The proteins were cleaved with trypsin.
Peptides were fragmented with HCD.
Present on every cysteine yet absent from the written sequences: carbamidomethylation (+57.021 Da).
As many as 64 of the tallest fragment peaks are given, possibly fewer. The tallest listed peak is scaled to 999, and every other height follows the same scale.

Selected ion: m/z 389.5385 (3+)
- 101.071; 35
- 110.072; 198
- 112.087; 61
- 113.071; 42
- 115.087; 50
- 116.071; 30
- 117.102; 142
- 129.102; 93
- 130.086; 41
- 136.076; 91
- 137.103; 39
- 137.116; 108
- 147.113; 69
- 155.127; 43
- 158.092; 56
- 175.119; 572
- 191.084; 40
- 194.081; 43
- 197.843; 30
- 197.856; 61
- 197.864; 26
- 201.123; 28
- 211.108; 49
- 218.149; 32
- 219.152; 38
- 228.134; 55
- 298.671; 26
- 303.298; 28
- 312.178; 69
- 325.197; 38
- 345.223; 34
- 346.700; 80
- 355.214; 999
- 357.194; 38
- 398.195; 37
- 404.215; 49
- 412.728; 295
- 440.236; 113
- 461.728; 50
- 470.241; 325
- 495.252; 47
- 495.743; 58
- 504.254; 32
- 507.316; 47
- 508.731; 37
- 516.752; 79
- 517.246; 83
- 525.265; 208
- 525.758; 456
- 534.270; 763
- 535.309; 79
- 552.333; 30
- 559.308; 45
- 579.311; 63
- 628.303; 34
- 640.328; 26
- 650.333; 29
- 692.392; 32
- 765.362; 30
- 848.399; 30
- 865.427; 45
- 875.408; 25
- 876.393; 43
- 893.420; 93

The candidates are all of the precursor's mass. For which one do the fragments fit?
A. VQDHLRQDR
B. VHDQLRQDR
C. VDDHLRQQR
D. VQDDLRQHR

(D)

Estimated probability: 99%
Ions assigned:
- 101.07: imm(Q)
- 110.07: imm(H)
- 112.09: imm(R-NH3)
- 158.09: y(1)-NH3
- 175.12: y(1)
- 211.11: b(2)-NH3
- 228.13: b(2)
- 298.67: y(4)++
- 312.18: y(2)
- 346.70: y(5)-NH3++
- 355.21: y(5)++
- 404.22: y(6)-NH3++
- 412.73: y(6)++
- 440.24: y(3)
- 461.73: y(7)-NH3++
- 470.24: y(7)++
- 525.27: y(8)-H2O++
- 525.76: y(8)-NH3++
- 534.27: y(8)++
- 535.31: int. LRQH
- 579.31: y(4)-NH3
- 692.39: y(5)-NH3